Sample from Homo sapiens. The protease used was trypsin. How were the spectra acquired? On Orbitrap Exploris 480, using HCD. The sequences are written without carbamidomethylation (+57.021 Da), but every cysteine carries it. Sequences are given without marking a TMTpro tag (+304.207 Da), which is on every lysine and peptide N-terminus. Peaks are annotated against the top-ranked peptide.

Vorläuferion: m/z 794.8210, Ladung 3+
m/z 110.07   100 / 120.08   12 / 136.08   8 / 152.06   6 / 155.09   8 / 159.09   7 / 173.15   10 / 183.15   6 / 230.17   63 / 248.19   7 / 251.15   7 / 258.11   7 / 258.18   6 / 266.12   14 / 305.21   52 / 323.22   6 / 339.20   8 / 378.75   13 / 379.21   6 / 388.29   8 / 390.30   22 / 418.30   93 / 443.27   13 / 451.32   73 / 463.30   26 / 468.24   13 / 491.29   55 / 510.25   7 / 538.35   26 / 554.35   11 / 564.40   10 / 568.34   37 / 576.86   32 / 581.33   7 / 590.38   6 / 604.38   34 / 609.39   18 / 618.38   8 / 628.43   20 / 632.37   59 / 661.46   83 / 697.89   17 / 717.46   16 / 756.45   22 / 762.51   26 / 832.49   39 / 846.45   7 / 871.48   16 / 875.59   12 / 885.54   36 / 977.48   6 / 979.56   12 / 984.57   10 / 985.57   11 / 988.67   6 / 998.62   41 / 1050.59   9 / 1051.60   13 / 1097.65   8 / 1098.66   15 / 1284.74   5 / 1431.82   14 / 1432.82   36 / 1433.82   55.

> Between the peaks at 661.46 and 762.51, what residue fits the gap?
Between the peaks lies a gap of 101.05, matching threonine (T), for which the residue mass is 101.05.

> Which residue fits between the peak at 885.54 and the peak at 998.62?
Gap: 113.08 | Match: leucine or isoleucine (L/I) | Residue mass: 113.08

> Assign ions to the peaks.
Imm-H 110.07
internal-LH 251.15
internal-QE 258.11
internal-HQ 266.12
tag ion 305.21
internal-PLQ 339.20
internal-LHQ 379.21
a1 390.30
b1 418.30
y1 451.32
internal-PLQE 468.24
internal-LHQM 510.25
y2 564.40
b7^2 568.34
internal-PLQEL 581.33
b3 628.43
b8^2 632.37
y3 661.46
b9^2 697.89
y4 762.51
y5 875.59
b5 885.54
y6 988.67
b6 998.62

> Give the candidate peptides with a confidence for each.
IPLQELHQMILTPIK [99%]